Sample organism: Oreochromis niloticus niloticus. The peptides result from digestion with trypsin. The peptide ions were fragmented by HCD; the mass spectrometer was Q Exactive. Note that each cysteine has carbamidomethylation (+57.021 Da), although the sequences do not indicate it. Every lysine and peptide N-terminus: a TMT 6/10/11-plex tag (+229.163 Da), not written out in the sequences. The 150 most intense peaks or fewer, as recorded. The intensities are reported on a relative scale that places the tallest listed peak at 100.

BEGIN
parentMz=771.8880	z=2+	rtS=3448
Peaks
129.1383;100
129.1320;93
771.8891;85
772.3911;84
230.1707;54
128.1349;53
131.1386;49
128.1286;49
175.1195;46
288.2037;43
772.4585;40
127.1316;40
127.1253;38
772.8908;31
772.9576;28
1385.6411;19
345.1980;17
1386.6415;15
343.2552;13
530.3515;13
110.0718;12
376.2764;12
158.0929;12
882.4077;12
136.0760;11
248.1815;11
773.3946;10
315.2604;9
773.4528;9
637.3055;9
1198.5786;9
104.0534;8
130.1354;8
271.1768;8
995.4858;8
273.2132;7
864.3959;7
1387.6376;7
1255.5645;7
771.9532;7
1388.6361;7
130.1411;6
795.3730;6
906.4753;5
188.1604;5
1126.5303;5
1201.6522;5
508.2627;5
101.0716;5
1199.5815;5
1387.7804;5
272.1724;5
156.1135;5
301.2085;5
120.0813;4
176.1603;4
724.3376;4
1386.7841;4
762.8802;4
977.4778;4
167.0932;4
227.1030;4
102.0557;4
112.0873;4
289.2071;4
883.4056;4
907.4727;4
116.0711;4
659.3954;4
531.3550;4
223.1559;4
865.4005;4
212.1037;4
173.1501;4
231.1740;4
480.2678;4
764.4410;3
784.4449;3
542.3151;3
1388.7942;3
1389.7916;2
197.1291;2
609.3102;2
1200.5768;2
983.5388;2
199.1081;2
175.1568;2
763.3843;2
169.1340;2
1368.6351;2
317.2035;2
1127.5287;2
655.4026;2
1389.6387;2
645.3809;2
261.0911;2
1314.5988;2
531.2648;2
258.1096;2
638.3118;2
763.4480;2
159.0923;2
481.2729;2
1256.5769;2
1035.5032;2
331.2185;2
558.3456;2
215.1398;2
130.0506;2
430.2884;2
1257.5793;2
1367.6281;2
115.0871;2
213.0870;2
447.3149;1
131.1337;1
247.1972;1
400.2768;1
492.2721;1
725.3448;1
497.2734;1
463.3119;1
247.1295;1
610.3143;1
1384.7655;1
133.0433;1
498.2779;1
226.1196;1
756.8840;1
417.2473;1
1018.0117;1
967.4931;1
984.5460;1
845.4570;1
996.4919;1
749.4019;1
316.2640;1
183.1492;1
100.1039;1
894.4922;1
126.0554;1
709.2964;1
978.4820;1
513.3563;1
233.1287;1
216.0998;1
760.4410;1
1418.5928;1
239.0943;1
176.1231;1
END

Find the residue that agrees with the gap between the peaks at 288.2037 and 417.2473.
The residue mass of glutamate (E) is 129.0426, which matches the gap of 129.0436.

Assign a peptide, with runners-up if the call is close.
#1 DYESASLMEIR | very strong

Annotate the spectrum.
102.06 [Imm-E] | 104.05 [Imm-M] | 112.09 [Imm-R-NH3] | 127.13 [reporter] | 127.13 [reporter] | 128.13 [reporter] | 128.13 [reporter] | 129.13 [reporter] | 129.14 [reporter] | 130.14 [reporter] | 130.14 [reporter] | 131.13 [reporter] | 131.14 [reporter] | 136.08 [Imm-Y] | 158.09 [y1-NH3] | 175.12 [y1] | 176.12 [y1 iso1] | 230.17 [intact tag] | 231.17 [intact tag iso1] | 261.09 [int. ME] | 271.18 [y2-NH3] | 288.20 [y2] | 289.21 [y2 iso1] | 317.20 [a1] | 345.20 [b1] | 417.25 [y3] | 480.27 [a2] | 481.27 [a2 iso1] | 508.26 [b2] | 531.26 [y4-NH3] | 609.31 [a3] | 610.31 [a3 iso1] | 637.31 [b3] | 638.31 [b3 iso1] | 724.34 [b4] | 725.34 [b4 iso1] | 762.88 [prec-H2O++] | 763.38 [prec-H2O++ iso1] | 771.89 [prec++] | 772.39 [prec++ iso1] | 772.89 [prec++ iso2] | 773.39 [prec++ iso3] | 795.37 [b5] | 864.40 [b6-H2O] | 865.40 [b6-H2O iso1] | 882.41 [b6] | 883.41 [b6 iso1] | 906.48 [y8] | 907.47 [y8 iso1] | 967.49 [a7] | 977.48 [b7-H2O] | 978.48 [b7-H2O iso1] | 995.49 [b7] | 996.49 [b7 iso1] | 1126.53 [b8] | 1127.53 [b8 iso1] | 1198.58 [y10] | 1199.58 [y10 iso1] | 1200.58 [y10 iso2] | 1255.56 [b9] | 1256.58 [b9 iso1] | 1257.58 [b9 iso2]

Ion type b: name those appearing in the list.
b1, b2, b3, b4, b5, b6, b7, b8 and b9.

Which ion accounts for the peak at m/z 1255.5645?
Ion: b9. m/z: 1255.5645. Corresponds to the first 9 residues (DYESASLME), charge 1+.

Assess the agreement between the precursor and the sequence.
Referenced to the computed m/z of 771.8872, the error is +1.0 ppm.